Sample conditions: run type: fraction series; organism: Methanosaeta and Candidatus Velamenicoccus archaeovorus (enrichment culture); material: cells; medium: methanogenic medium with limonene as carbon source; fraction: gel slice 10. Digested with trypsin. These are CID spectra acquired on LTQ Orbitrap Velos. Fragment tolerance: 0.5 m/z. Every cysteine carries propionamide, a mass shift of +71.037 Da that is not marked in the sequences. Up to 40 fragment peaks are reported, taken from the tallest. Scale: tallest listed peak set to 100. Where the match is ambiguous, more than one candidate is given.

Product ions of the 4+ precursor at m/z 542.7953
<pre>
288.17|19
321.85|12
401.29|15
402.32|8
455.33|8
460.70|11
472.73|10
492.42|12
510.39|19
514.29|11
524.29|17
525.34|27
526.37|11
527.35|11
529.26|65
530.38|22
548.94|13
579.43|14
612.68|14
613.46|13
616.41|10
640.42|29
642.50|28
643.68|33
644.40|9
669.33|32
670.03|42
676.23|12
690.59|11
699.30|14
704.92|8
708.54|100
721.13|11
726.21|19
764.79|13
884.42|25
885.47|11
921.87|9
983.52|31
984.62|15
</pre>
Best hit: AAAIAELIEETFDQHGLVLK
How sure: 0.99
Elemental formula: C98H158N24O31
Monoisotopic mass: 2167.1525 Da
Precursor mass error: -0.2 ppm
Bonds covered: 7 of 19
Neutral mass: 2167.152 Da
Peak labels:
<pre>
288.17|19 (n/a)
321.85|12 (n/a)
401.29|15 (n/a)
402.32|8 (n/a)
455.33|8 (y(4)-NH3 or y(8)^2)
460.70|11 (n/a)
472.73|10 (n/a)
492.42|12 (n/a)
510.39|19 (n/a)
514.29|11 (n/a)
524.29|17 (n/a)
525.34|27 (n/a)
526.37|11 (n/a)
527.35|11 (n/a)
529.26|65 (y(5))
530.38|22 (y(5) iso1)
548.94|13 (n/a)
579.43|14 (y(10)^2)
612.68|14 (n/a)
613.46|13 (n/a)
616.41|10 (n/a)
640.42|29 (b(7))
642.50|28 (n/a)
643.68|33 (y(11)^2)
644.40|9 (n/a)
669.33|32 (n/a)
670.03|42 (n/a)
676.23|12 (y(18)^3)
690.59|11 (n/a)
699.30|14 (n/a)
704.92|8 (n/a)
708.54|100 (y(12)^2)
721.13|11 (n/a)
726.21|19 (n/a)
764.79|13 (y(13)^2)
884.42|25 (n/a)
885.47|11 (n/a)
921.87|9 (y(16)^2)
983.52|31 (n/a)
984.62|15 (n/a)
</pre>